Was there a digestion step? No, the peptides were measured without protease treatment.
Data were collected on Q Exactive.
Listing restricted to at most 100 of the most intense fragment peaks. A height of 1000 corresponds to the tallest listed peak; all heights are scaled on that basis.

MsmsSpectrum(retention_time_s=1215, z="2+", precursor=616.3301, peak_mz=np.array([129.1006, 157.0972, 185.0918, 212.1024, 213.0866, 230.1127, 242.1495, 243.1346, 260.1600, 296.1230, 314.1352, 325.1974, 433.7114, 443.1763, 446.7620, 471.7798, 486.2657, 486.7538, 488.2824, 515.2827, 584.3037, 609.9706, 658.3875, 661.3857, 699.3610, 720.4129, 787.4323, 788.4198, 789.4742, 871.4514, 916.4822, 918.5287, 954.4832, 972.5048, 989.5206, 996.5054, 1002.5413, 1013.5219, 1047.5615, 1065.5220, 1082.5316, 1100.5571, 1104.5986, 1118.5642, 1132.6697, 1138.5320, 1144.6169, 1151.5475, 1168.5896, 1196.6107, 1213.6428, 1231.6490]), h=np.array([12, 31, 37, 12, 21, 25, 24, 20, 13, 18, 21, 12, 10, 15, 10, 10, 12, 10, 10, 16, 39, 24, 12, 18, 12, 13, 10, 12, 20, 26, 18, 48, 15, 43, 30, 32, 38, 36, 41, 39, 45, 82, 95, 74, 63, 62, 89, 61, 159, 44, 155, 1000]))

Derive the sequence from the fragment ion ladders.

The precursor m/z of 616.3301 at charge 2+ translates to a neutral mass of 1230.646 Da.

y ions read from the C-terminal end; the starting point is water plus a proton (19.018):
y2 260.1600: +241.1422 = maybe L/I + Q; order not shown
y? 661.3857: +401.2257 = an unread stretch
y? 789.4742: +128.0885 = K
y? 918.5287: +129.0545 = E
y? 1047.5615: +129.0328 = E
y? 1144.6169: +97.0554 = P
The last y ion falls 87.04 short of MH+, which corresponds to S

b ions: N-terminus first, starting mass one proton (1.007):
b2 185.0918: +184.0845 = maybe P + S; order not shown
b3 314.1352: +129.0434 = E
b4 443.1763: +129.0411 = E
b6 699.3610: +256.1847 = tentatively K + K
b8 871.4514: +172.0904 = maybe A + T; order not shown
b9 972.5048: +101.0534 = T
b10 1100.5571: +128.0523 = Q
Remainder from the last b ion to MH+ minus water: 113.09 = L/I

Given the precursor mass, the b ion at 699.3610 and the y ion at 661.3857 break bonds that are 128.09 apart: K

That gives SPEEKK{172.0904}TQL; these steps do not settle the rest. Each L may be isoleucine.

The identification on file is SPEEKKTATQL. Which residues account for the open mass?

172.0904 Da is TA, whose residues add up to 172.085.
Calculated mass 1230.646 Da; observed 1230.646 Da.

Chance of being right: 99%
Assigned peaks: 260.1600 (y2 +QL), 661.3857 (y6), 789.4742 (y7 +K), 918.5287 (y8 +E), 1047.5615 (y9 +E), 1144.6169 (y10 +P), 185.0918 (b2 +SP), 314.1352 (b3 +E), 443.1763 (b4 +E), 699.3610 (b6 +KK), 871.4514 (b8 +TA), 972.5048 (b9 +T), 486.7538 (b9++), 1100.5571 (b10 +Q), 242.1495 (y2-H2O), 243.1346 (y2-NH3), 515.2827 (y5-H2O), 296.1230 (b3-H2O), 954.4832 (b9-H2O), 1082.5316 (b10-H2O), 157.0972 (a2), 1231.6490 (prec)